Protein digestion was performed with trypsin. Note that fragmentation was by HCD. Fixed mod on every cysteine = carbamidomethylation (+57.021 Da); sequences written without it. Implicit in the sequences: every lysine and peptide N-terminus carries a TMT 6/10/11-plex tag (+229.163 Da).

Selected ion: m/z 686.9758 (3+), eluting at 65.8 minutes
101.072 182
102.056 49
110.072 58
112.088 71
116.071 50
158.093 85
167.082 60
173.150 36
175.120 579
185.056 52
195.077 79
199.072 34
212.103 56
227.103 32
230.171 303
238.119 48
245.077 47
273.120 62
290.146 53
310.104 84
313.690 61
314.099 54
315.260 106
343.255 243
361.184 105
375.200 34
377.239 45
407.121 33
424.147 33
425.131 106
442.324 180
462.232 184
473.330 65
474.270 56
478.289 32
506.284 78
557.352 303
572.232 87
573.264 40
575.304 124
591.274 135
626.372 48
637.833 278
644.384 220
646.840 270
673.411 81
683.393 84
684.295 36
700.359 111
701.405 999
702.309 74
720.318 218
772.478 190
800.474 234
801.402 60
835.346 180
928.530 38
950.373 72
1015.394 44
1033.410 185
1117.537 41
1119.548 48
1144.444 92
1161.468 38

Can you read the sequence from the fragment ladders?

The precursor ion (m/z 686.9758, charge 3+) has a neutral mass of 2057.906 Da.

y ladder from the C-terminus, baseline water + proton = 19.018:
y1 175.120: +156.102 = R
y2 290.146: +115.026 = D
y3 361.184: +71.038 = A
y4 462.232: +101.048 = T
y5 591.274: +129.042 = E
y6 720.318: +129.044 = E
y7 835.346: +115.028 = D
y8 950.373: +115.027 = D
What remains between the final y ion and the whole peptide (MH+)? 1108.54 = a gap, not read here

Take a proton (1.007) as the start and read the b series from the N-terminus:
b1 343.255: +342.248 = L/I with the terminal +229.16
b2 442.324: +99.069 = V
b3 557.352: +115.028 = D
b4 644.384: +87.032 = S
b5 701.405: +57.021 = G
b6 800.474: +99.069 = V
b7 928.530: +128.056 = Q

b 928.530 plus y 950.373 differs from the neutral mass plus two protons by 181.02 = T(+79.97)

The peptide comes out as IVDSGVQT[+79.9663]DDEETADR, calculated mass 2057.899 Da. Note that the steps do not separate L from I.

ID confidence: near certain, 99%
Marked peaks:
101.072	Imm-Q
102.056	Imm-E
112.088	Imm-R-NH3
158.093	y1-NH3
175.120	y1
230.171	cleaved tag
245.077	internal DE
273.120	y2-NH3
290.146	y2
315.260	a1
343.255	b1
361.184	y3
442.324	b2
462.232	y4
557.352	b3
573.264	y5-H2O
591.274	y5
626.372	b4-H2O
644.384	b4
673.411	a5
683.393	b5-H2O
701.405	b5
702.309	y6-H2O
720.318	y6
772.478	a6
800.474	b6
835.346	y7
928.530	b7
950.373	y8
1033.410	y9-H3PO4
1161.468	y10-H3PO4